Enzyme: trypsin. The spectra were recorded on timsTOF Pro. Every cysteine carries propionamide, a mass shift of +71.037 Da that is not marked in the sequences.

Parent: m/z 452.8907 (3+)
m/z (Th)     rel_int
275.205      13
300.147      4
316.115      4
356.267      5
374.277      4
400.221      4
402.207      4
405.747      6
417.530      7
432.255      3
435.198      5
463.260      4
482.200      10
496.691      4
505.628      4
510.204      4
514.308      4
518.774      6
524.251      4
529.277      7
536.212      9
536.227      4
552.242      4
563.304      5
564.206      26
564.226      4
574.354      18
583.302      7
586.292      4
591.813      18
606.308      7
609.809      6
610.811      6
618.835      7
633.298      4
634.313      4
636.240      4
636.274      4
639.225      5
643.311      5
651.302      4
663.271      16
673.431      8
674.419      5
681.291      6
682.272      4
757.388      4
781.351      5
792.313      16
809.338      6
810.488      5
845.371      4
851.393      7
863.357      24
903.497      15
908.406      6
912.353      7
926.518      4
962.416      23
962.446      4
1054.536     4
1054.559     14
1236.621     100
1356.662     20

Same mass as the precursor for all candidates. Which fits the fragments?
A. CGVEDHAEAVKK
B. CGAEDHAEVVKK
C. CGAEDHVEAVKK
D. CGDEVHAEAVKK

CGAEDHVEAVKK, candidate C. b and y ions that find a matching peak: 6 for A, 9 for B, 11 for C and 6 for D.

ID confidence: 99%
Annotated peaks:
275.205: y2 +KK
374.277: y3 +V
574.354: y5 +EA
673.431: y6 +V
810.488: y7 +H
405.747: y7^2+
463.260: y8^2+ +D
1054.559: y9 +E
563.304: y10^2+ +A
591.813: y11^2+ +G
912.353: b8
356.267: y3-H2O
518.774: y9-H2O^2+
583.302: y11-NH3^2+
1356.662: precursor
316.115: AED internal